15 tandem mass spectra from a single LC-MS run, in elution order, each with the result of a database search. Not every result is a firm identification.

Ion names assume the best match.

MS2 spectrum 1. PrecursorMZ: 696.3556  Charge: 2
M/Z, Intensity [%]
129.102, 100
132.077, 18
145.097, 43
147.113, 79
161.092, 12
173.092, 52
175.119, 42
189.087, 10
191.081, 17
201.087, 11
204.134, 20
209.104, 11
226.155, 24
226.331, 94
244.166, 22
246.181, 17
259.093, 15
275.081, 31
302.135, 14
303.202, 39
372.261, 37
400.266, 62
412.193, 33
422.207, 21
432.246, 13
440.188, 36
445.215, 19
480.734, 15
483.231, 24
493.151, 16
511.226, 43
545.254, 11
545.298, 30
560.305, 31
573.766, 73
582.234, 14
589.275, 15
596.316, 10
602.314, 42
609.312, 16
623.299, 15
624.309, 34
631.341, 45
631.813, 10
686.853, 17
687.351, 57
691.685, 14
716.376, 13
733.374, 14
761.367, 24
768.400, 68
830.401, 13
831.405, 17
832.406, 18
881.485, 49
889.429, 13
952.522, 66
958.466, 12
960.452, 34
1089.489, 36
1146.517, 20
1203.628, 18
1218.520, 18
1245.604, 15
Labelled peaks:
147.11 → y1 +K
246.18 → y2 +V
303.20 → y3 +G
432.25 → y4 +E
560.31 → y6 +GA
631.34 → y7 +A
768.40 → y8 +H
881.49 → y9 +L
952.52 → y10 +A
545.30 → y11++ +H
1203.63 → y13 +GG
602.31 → y13++
189.09 → b2 +ST
440.19 → b5 +GGH
511.23 → b6 +A
624.31 → b7 +L
761.37 → b8 +H
832.41 → b9 +A
889.43 → b10 +G
445.22 → b10++
960.45 → b11 +A
480.73 → b11++
545.25 → b12++ +E
1146.52 → b13 +G
573.77 → b13++
1245.60 → b14 +V
623.30 → b14++
129.10 → y1-H2O
161.09 → a2
412.19 → a5
483.23 → a6
596.32 → a7
733.37 → a8
687.35 → p-H2O++
173.09 → int AE-CO
201.09 → int AE
209.10 → int HA
Best candidate: STGGHALHAGAEGVK
Certainty: very high, 99%
Other contenders: nothing close

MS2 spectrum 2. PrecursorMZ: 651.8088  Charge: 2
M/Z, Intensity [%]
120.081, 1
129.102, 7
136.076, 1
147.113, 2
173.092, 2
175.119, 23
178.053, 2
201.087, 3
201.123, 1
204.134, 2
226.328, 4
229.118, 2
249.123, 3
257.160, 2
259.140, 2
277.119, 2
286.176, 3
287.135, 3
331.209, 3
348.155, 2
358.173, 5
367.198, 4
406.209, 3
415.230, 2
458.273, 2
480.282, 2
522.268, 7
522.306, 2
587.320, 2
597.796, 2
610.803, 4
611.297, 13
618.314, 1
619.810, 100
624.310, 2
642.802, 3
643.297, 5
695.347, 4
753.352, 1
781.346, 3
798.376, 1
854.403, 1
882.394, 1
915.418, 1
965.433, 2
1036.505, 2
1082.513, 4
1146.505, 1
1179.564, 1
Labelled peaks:
175.12 → y1 +R
522.27 → y4 +TM(+15.99)V
1146.51 → y10
781.35 → b7
882.39 → b8 +T
257.16 → y2-NH3
458.27 → y4-CH4SO
1082.51 → y10-CH4SO
965.43 → b9-CH4SO
753.35 → a7
854.40 → a8
619.81 → p-CH4SO++
642.80 → p-H2O++
643.30 → p-NH3++
136.08 → imm(Y)
Best candidate: RSYASSETM(+15.99)VR
Certainty: high, 90%
Other contenders: nothing close

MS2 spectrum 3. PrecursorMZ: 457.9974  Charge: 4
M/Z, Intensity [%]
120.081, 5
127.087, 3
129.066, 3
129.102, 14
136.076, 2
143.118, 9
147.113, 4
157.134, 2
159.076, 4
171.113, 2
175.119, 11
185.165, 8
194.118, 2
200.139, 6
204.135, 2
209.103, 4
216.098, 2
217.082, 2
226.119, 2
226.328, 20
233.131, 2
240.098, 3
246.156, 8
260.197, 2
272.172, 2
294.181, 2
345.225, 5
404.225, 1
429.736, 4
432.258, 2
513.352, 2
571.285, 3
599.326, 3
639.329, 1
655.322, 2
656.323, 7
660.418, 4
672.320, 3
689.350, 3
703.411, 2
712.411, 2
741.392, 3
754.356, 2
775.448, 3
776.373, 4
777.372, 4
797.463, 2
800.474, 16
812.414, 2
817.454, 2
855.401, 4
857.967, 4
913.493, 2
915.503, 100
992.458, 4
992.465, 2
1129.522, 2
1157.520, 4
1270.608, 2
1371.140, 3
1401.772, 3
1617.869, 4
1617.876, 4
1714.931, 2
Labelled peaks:
147.11 → y1 +K
513.35 → y4 +IRP
660.42 → y5 +F
775.45 → y6 +D
1617.87 → y13
1714.93 → y14 +P
857.97 → y14++
129.10 → y1-H2O
120.08 → imm(F)
Best candidate: GGPSEVRENKDFIRPK
Certainty: high, 90%
Other contenders: nothing close

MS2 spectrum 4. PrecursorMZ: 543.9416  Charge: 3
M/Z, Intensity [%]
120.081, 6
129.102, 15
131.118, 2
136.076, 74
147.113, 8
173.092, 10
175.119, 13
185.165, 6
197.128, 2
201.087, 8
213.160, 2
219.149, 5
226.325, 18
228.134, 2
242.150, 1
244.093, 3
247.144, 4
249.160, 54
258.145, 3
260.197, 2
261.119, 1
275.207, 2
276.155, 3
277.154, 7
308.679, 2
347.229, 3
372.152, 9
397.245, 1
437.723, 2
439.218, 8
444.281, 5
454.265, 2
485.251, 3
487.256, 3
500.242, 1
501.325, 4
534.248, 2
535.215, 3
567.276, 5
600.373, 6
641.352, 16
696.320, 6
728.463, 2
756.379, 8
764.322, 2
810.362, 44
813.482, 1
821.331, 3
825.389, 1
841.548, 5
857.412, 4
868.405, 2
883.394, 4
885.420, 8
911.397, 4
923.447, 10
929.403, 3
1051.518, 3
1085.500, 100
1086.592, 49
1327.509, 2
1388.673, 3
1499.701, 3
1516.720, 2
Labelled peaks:
175.12 → y1 +R
437.72 → y6++
1388.67 → y10
1516.72 → y11 +Q
242.15 → b2 +LQ
756.38 → b6
857.41 → y6-NH3
1499.70 → y11-NH3
Best candidate: LQAQWEREERER
Certainty: high, 90%
Other contenders: nothing close
Apparently also in the isolation window: YINEQYEK/2 at m/z 543.76, with y1 147.11, y2 276.16, b2 277.15, y3 439.22, y4 567.28, y5 696.32, y6 810.36, y7 923.45

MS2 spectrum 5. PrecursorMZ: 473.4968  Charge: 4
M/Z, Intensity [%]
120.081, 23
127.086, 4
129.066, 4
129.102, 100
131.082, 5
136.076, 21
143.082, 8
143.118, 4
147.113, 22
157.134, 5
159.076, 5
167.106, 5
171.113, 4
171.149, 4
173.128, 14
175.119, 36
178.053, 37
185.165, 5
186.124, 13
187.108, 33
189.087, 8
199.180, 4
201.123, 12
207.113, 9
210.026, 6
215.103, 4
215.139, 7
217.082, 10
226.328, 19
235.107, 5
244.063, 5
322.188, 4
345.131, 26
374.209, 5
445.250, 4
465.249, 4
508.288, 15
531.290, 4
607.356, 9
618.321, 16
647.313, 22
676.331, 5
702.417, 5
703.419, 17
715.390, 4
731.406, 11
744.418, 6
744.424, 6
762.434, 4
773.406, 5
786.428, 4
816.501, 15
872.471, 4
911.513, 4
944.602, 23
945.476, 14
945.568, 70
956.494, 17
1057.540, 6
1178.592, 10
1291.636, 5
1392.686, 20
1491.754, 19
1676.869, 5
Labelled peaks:
175.12 → y1 +R
322.19 → y2 +F
1178.59 → y10
647.31 → y11++ +D
1392.69 → y12 +V
1491.75 → y13 +V
1676.87 → y15 +GK
215.10 → b2 +DV
187.11 → a2
120.08 → imm(F)
Best candidate: DVGKVVDSDRPEGSKFR
Certainty: high, 90%
Other contenders: nothing close
Apparently also in the isolation window: KSFTPDHVVYAR/3 at m/z 473.92, with y4 508.29, y5 607.36, b6 676.33, y6 744.42, y8 956.49, y9 1057.54, y11 1291.64

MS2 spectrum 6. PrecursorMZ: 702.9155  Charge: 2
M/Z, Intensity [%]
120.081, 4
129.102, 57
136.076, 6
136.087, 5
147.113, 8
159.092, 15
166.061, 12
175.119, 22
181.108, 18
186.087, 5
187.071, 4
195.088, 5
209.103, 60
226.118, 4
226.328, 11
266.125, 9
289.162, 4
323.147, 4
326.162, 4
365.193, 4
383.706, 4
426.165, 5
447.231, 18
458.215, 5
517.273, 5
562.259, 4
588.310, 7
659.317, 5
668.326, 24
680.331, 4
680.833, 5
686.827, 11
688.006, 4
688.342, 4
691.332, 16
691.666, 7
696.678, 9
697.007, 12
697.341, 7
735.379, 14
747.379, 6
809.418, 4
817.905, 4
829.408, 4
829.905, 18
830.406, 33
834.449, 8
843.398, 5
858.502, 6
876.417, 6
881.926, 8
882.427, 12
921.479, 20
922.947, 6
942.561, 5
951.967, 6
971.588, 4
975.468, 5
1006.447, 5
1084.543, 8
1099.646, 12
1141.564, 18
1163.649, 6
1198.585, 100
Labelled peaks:
175.12 → y1 +R
809.42 → y6
1163.65 → y9 +QLL
858.50 → y7-CH4SO
971.59 → y8-CH4SO
1099.65 → y9-CH4SO
Best candidate: KLQLLMRM(+15.99)ISR
Certainty: low, 50%
Other contenders: KLQLLM(+15.99)RMISR - low, 40%

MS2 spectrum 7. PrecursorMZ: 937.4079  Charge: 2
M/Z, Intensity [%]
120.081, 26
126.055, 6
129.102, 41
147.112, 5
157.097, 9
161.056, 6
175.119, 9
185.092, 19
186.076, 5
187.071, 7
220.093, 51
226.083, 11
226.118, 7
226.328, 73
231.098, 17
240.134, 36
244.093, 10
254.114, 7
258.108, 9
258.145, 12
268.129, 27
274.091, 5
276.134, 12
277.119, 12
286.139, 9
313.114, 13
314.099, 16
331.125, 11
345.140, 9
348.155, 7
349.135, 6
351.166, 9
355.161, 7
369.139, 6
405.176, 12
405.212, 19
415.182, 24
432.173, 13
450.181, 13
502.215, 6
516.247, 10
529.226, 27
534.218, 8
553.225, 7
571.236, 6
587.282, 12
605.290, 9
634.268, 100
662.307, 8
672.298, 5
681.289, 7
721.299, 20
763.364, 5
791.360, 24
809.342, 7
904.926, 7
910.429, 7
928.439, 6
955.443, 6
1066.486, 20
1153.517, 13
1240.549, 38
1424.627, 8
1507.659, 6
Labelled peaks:
220.09 → y2 +NS
349.14 → y3 +E
450.18 → y4 +T
634.27 → y6 +PS
721.30 → y7 +S
258.15 → b2 +EK
405.21 → b3 +F
605.29 → b5 +EA
662.31 → b6 +G
791.36 → b7 +E
1066.49 → b9 +FQ
1153.52 → b10 +S
1240.55 → b11 +S
1424.63 → b13 +PS
331.13 → y3-H2O
432.17 → y4-H2O
240.13 → b2-H2O
516.25 → b4-H2O
587.28 → b5-H2O
1507.66 → b14-H2O
763.36 → a7
157.10 → int SP-CO
185.09 → int SP
187.07 → int GE
226.08 → int EN-H2O
231.10 → int TE
244.09 → int EN
258.11 → int EAG
268.13 → int PST-H2O
276.13 → int FQ
277.12 → int FE
286.14 → int PST
345.14 → int TEN
348.16 → int FEA
405.18 → int EFQ
415.18 → int PSTE
529.23 → int PSTEN
120.08 → imm(F)
Best candidate: EKFEAGEFQSSPSTENS
Certainty: very high, 99%
Other contenders: nothing close

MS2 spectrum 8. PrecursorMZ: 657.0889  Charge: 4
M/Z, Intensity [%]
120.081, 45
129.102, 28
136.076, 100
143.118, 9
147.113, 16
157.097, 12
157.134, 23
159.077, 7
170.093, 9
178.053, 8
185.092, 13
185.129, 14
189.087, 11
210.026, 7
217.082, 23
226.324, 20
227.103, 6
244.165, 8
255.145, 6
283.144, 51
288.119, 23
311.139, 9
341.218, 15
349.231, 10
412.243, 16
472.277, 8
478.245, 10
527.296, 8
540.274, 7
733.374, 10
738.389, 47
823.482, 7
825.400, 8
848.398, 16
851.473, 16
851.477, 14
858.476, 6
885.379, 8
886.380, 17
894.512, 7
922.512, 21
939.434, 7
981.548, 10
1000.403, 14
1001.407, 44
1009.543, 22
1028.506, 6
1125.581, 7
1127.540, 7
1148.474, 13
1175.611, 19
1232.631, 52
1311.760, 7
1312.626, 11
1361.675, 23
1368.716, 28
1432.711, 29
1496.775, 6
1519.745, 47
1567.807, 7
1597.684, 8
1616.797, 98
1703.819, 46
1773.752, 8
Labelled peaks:
825.40 → y8
1175.61 → y11 +PPR
1232.63 → y12 +G
1361.68 → y13 +E
1432.71 → y14 +A
478.25 → y14+++
1519.75 → y15 +S
1616.80 → y16 +P
1703.82 → y17 +S
527.30 → b5
738.39 → b7 +PN
851.47 → b8 +L
922.51 → b9 +A
1009.54 → b10 +S
255.15 → y2-NH3
823.48 → a8
894.51 → a9
981.55 → a10
288.12 → int SAE
Best candidate: AADRLPNLASPSAEGPPRPC(+57.02)PGAAPR
Certainty: high, 90%
Other contenders: nothing close

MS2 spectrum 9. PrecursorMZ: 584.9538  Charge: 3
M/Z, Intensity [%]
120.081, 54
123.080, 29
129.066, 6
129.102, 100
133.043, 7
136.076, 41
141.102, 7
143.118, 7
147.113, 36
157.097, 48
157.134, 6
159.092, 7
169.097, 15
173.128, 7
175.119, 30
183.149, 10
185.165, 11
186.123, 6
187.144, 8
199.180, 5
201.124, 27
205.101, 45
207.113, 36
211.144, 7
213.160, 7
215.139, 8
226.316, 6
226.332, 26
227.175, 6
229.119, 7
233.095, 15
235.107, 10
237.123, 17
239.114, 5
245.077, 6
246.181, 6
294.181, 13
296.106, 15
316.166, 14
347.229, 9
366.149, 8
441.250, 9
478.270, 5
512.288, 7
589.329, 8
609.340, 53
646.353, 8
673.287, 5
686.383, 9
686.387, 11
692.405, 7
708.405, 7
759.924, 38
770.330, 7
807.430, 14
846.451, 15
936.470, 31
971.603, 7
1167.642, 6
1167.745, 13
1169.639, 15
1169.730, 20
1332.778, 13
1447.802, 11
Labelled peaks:
147.11 → y1 +K
294.18 → y2 +F
441.25 → y3 +F
512.29 → y4 +A
609.34 → y5 +P
708.41 → y6 +V
129.10 → y1-H2O
770.33 → b8-NH3
120.08 → imm(F)
Best candidate: QSGKAAEDEEVPAFFK
Certainty: high, 90%
Other contenders: nothing close
Apparently also in the isolation window: TMEDTLMTVK/2 at m/z 584.78, with b2 233.10, y2 246.18, y3 347.23, y4 478.27, y6 692.41, y7 807.43, y8 936.47

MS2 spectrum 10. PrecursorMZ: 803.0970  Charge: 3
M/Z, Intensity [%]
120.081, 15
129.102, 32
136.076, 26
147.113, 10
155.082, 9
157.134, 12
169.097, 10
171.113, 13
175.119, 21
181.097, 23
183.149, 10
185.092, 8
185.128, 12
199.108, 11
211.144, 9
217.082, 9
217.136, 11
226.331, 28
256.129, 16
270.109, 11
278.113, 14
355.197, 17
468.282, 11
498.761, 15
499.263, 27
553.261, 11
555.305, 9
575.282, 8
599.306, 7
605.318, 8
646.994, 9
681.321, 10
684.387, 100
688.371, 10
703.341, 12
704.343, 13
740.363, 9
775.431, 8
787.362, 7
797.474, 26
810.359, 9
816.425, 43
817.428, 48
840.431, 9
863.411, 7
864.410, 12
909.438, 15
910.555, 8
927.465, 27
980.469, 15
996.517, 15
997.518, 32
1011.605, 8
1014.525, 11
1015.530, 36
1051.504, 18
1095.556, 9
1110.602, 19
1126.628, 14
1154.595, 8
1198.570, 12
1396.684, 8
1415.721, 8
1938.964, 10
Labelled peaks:
175.12 → y1 +R
684.39 → y6
797.47 → y7 +L
910.56 → y8 +L
1011.61 → y9 +T
1126.63 → y10 +D
840.43 → b9
927.47 → b10 +S
1095.56 → b12 +PA
1396.68 → b15 +SVD
555.31 → y10-NH3++
775.43 → y15-H2O++
997.52 → y20-H2O++
740.36 → b16-H2O++
256.13 → int ASP
355.20 → int PASV
Best candidate: ARPAAQSSASPASVDTLLPAMPLR
Certainty: high, 90%
Other contenders: nothing close
Apparently also in the isolation window: YGGMFAAVEGAYENK/2 at m/z 803.86, with y1 147.11, b3 278.11, y4 553.26, y6 681.32, y7 810.36, y8 909.44, y9 980.47, y10 1051.50, y11 1198.57

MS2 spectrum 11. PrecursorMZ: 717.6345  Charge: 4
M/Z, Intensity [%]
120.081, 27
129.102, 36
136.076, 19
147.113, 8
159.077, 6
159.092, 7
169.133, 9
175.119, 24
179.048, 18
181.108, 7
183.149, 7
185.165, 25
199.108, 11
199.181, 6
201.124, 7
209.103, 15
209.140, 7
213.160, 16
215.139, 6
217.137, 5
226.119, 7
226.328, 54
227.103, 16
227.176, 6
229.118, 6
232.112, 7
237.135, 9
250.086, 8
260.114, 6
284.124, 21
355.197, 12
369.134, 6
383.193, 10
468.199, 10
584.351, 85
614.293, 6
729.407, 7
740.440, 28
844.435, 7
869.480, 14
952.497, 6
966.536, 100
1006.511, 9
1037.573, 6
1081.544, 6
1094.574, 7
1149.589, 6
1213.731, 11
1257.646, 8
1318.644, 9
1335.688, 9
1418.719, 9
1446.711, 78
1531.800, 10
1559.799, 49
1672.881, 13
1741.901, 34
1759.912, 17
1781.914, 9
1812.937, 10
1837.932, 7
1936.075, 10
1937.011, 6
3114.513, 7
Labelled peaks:
175.12 → y1 +R
584.35 → y5
740.44 → y7 +GV
869.48 → y8 +E
966.54 → y9 +P
1037.57 → y10 +A
229.12 → b2 +DL
614.29 → b5 +THF
1006.51 → b9
1318.64 → b13
1446.71 → b14 +Q
1559.80 → b15 +L
1672.88 → b16 +L
1759.91 → b17 +S
1741.90 → b17-H2O
1812.94 → b18-H2O
201.12 → a2
1418.72 → a14
1531.80 → a15
159.08 → int SA
199.11 → int PE-CO
199.18 → int LL-CO
209.14 → int VH-CO
215.14 → int LT
227.10 → int PE
227.18 → int LL
237.14 → int VH
284.12 → int PEG
383.19 → int PEGV
120.08 → imm(F)
Best candidate: DLTHFGVVHGPSAQLLSAAPEGVPLAQR
Certainty: very high, 99%
Other contenders: nothing close

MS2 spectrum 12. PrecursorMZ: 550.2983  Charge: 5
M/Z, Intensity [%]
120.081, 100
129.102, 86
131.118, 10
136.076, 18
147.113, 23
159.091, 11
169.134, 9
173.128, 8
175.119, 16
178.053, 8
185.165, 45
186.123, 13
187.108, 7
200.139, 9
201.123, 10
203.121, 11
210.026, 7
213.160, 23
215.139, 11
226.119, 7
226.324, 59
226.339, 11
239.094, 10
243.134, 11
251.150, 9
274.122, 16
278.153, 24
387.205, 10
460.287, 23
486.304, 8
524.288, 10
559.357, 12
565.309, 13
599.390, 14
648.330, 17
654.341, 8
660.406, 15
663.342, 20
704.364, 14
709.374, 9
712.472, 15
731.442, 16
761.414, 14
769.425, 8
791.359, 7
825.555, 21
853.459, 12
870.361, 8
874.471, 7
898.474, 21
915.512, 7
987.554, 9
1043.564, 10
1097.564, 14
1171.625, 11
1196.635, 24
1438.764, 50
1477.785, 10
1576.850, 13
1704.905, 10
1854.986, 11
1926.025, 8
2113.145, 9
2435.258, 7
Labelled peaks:
147.11 → y1 +K
278.15 → y2 +M
524.29 → y4 +FV
709.37 → y6 +GQ
1477.79 → y13
1576.85 → y14 +V
1704.91 → y15 +Q
2435.26 → y21
200.14 → b2 +AK
565.31 → b5 +LHD
1043.56 → b9
1171.63 → b10 +Q
1854.99 → b16
1926.03 → b17 +A
129.10 → y1-H2O
120.08 → imm(F)
Best candidate: AKLHDVELHQVAERVEALGQFVMK
Certainty: very high, 99%
Other contenders: nothing close

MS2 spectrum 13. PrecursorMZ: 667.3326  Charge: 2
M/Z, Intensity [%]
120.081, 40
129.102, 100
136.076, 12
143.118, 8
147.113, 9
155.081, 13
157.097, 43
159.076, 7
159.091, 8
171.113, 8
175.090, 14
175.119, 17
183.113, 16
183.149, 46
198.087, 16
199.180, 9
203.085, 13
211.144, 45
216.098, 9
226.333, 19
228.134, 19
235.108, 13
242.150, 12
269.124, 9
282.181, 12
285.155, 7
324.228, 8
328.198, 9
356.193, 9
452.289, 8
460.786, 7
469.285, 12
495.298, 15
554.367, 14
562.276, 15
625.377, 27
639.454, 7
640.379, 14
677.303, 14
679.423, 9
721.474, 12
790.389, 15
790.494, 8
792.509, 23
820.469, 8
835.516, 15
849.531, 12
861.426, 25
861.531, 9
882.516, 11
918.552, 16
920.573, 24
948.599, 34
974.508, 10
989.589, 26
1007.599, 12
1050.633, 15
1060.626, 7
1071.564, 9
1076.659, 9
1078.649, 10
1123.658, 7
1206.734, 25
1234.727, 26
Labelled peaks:
175.12 → y1 +R
562.28 → y5
677.30 → y6 +D
790.39 → y7 +L
861.43 → y8 +A
974.51 → y9 +L
1071.56 → y10 +P
235.11 → a2
120.08 → imm(F)
Best candidate: DFPLALDIGC(+57.02)GR
Certainty: high, 90%
Other contenders: nothing close

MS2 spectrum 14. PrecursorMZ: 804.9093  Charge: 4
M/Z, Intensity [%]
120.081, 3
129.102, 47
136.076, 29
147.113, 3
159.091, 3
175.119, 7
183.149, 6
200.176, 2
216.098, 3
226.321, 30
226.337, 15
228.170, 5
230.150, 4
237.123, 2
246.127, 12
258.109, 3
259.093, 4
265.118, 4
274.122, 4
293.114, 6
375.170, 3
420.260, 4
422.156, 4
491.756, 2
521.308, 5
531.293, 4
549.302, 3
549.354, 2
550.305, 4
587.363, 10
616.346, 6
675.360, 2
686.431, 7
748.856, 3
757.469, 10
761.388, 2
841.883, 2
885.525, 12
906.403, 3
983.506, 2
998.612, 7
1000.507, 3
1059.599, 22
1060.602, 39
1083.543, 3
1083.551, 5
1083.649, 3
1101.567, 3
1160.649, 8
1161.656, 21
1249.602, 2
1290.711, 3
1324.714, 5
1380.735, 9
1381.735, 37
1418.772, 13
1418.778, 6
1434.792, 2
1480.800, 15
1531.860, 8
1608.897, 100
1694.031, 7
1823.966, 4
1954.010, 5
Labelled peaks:
147.11 → y1 +K
587.36 → y5
686.43 → y6 +V
757.47 → y7 +A
885.53 → y8 +Q
998.61 → y9 +L
1290.71 → y11 +EY
1418.77 → y13 +GA
1531.86 → y14 +L
1823.97 → y16 +EY
274.12 → b2 +C(+57.02)L
375.17 → b3 +T
616.35 → b5 +KL
1000.51 → b9
1101.57 → b10 +T
129.10 → y1-H2O
491.76 → b9-H2O++
1083.55 → b10-H2O
246.13 → a2
258.11 → int GAE
422.16 → int YEE
136.08 → imm(Y)
Best candidate: C(+57.02)LTKLPEGTTYEEYLGAEYLQAVGNIRK
Certainty: very high, 99%
Other contenders: nothing close
Apparently also in the isolation window: KVGYTPDWIFLLR/2 at m/z 804.45, with y1 175.12, b2 228.17, b5 549.30, b7 761.39, y8 1059.60, y9 1160.65, y11 1380.74

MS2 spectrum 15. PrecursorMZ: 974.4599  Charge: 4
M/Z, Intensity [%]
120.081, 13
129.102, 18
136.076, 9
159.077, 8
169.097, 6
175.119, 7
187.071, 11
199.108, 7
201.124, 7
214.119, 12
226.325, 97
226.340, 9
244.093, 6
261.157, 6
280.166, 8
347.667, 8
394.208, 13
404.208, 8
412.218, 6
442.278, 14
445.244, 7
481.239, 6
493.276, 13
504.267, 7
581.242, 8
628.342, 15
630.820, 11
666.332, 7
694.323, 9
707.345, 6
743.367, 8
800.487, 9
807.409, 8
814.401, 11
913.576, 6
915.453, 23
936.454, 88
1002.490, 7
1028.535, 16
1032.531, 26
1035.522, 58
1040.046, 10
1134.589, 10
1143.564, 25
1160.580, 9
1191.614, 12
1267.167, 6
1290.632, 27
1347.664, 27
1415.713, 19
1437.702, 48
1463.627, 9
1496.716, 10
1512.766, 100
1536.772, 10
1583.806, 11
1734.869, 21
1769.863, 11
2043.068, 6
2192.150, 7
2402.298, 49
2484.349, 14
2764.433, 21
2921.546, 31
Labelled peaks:
1032.53 → y9
1160.58 → y10 +Q
1415.71 → y13 +PAS
1512.77 → y14 +P
1583.81 → y15 +A
1769.86 → y17 +GE
1002.49 → y19++ +SF
187.07 → b2 +DA
244.09 → b3 +G
1463.63 → b14
129.10 → y1-H2O
1143.56 → y10-NH3
159.08 → a2
481.24 → int PPASQ
120.08 → imm(F)
136.08 → imm(Y)
Best candidate: DAGSYLMMEHVTGALSDLSFGEAPPASQPSLSSEERK
Certainty: high, 90%
Other contenders: nothing close
Apparently also in the isolation window: VNPTVFFDITADGEPLGR/2 at m/z 974.49, with y1 175.12, b2 214.12, b4 412.22, y4 442.28, y6 628.34, y7 743.37, y8 814.40, y9 915.45, y10 1028.54, b10 1134.59, y12 1290.63, y13 1437.70, y14 1536.77, y16 1734.87

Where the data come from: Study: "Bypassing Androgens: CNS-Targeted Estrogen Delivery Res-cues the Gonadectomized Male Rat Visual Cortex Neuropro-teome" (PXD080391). Organism(s): Rattus norvegicus. Recorded for this sample: strain: Brown Norway; material: visual cortex; treatment: orchiectomy. Digestion of the proteins employed trypsin. The experiment used Orbitrap Exploris 480 as its mass spectrometer.